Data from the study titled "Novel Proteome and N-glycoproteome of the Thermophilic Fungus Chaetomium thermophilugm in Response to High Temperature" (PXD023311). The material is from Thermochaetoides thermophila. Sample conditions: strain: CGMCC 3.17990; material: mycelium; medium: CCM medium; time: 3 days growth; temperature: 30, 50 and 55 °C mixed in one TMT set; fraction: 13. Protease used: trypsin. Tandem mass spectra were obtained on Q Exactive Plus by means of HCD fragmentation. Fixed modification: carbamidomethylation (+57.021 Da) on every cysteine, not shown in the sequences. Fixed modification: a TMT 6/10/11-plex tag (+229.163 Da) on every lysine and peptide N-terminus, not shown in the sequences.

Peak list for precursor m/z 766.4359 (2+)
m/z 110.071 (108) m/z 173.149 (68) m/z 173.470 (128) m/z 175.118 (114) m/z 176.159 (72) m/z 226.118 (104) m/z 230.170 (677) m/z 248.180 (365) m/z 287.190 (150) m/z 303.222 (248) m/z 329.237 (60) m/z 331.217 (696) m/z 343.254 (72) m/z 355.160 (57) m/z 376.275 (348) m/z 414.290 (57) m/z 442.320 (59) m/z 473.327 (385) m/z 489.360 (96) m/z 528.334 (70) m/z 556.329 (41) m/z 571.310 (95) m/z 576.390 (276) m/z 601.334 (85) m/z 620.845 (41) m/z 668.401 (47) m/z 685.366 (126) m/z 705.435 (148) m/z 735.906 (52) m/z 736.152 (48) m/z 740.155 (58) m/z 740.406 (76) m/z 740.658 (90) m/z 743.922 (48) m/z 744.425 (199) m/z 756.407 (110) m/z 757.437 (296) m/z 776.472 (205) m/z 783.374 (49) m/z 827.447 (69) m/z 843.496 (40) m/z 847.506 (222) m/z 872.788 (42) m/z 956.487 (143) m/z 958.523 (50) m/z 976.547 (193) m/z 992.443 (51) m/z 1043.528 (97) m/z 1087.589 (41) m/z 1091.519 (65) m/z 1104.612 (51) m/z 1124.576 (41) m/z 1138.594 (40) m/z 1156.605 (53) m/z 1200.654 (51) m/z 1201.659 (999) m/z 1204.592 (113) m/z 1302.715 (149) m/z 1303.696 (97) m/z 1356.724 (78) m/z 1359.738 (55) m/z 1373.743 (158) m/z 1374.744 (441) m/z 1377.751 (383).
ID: TPQEAAESLK (prob. 0.99)
Molecular formula: C61[13C]8H116N14[15N]2O22
Error: -5.7 ppm
Explained intensity: 56%
Backbone bonds with an ion: 9 of 9
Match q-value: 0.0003
Taxon: Chaetomium thermophilum
Residues whose order the peaks leave open: none
Annotated peaks:
1201.659,y9
331.217,b1
230.170,whole tag
376.275,y1
757.437,precursor-H2O++
576.390,y3
303.222,a1
847.506,y6
776.472,y5
976.547,y7
705.435,y4
956.487,b7
685.366,b4
756.407,b5
226.118,internal PQ
1043.528,b8
489.360,y2
601.334,y9++
528.334,a3
827.447,b6
355.160,internal PQE
1156.605,b9
1104.612,y8
1087.589,y8-NH3
556.329,b3
1138.594,b9-H2O